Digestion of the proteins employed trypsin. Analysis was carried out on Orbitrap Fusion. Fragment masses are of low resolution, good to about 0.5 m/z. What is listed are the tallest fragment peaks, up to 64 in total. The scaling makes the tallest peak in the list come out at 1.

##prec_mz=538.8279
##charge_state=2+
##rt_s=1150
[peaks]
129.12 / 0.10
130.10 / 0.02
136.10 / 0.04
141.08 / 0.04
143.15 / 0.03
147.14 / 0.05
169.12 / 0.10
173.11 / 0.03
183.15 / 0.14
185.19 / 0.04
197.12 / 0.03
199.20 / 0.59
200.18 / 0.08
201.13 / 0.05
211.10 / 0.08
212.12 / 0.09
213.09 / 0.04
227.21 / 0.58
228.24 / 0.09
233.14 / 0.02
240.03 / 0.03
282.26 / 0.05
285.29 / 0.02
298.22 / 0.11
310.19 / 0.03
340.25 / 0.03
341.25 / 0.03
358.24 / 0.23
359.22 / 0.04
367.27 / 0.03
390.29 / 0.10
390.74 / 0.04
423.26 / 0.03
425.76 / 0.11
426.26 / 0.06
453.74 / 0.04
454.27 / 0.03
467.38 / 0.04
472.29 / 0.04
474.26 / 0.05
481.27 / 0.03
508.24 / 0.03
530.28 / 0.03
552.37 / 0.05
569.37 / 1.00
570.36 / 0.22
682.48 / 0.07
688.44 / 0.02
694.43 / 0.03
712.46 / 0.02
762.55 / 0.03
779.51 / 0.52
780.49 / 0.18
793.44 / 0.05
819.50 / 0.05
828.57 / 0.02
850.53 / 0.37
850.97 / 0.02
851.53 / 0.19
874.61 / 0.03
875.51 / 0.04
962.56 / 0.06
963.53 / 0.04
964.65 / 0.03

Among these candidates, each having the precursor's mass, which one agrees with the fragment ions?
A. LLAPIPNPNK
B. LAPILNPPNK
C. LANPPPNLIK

A fits best. Per candidate, the matched b and y ions number 15 for A, 10 for B and 4 for C.

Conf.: near certain, 99%
Marked peaks: 147.14 = y1; 358.24 = y3; 472.29 = y4; 569.37 = y5; 682.48 = y6; 779.51 = y7; 390.29 = y7(2+); 850.53 = y8; 425.76 = y8(2+); 227.21 = b2; 298.22 = b3; 129.12 = y1-H2O; 340.25 = y3-H2O; 341.25 = y3-NH3; 454.27 = y4-H2O; 552.37 = y5-NH3; 762.55 = y7-NH3; 199.20 = a2; 367.27 = a4; 359.22 = y3 isotope; 570.36 = y5 isotope; 780.49 = y7 isotope